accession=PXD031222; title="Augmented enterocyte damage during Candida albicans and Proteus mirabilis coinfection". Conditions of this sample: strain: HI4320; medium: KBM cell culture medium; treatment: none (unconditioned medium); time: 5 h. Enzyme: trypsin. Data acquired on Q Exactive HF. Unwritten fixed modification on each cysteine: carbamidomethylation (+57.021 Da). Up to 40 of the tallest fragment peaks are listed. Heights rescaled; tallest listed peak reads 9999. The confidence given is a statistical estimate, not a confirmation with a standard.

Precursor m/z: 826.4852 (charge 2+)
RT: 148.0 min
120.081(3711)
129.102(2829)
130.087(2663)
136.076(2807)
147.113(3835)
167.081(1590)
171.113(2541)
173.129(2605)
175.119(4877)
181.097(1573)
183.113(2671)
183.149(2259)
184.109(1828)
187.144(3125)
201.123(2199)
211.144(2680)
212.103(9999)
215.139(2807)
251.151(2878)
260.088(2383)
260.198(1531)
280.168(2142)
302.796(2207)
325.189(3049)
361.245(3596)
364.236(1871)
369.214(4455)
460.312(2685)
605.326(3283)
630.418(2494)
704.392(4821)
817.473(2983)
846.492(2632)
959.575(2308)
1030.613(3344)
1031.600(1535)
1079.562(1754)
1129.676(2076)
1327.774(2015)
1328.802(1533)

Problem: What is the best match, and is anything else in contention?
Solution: LPNPTVAITDGIVTIK, 0.99

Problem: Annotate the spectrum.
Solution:
129.102	y_1-18
130.087	y_1-17
147.113	y_1
183.149	a_2
211.144	b_2
260.198	y_2
325.189	b_3
361.245	y_3
369.214	internal-PTVA
460.312	y_4
605.326	b_6-17
630.418	y_6
817.473	prec-18^2+
846.492	y_8
959.575	y_9
1030.613	y_10
1079.562	b_11
1129.676	y_11
1327.774	y_13

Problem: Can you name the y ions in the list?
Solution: y1, y2, y3, y4, y6, y8, y9, y10, y11 and y13.

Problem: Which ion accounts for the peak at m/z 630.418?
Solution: What appears at m/z 630.418 is y_6, namely the last 6 residues (GIVTIK), charge 1+.

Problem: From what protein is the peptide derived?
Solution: VOC family protein (PMI1104, B4ETN6, Proteus mirabilis), residues 155 to 170.

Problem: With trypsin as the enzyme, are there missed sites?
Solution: Missed cleavages: none.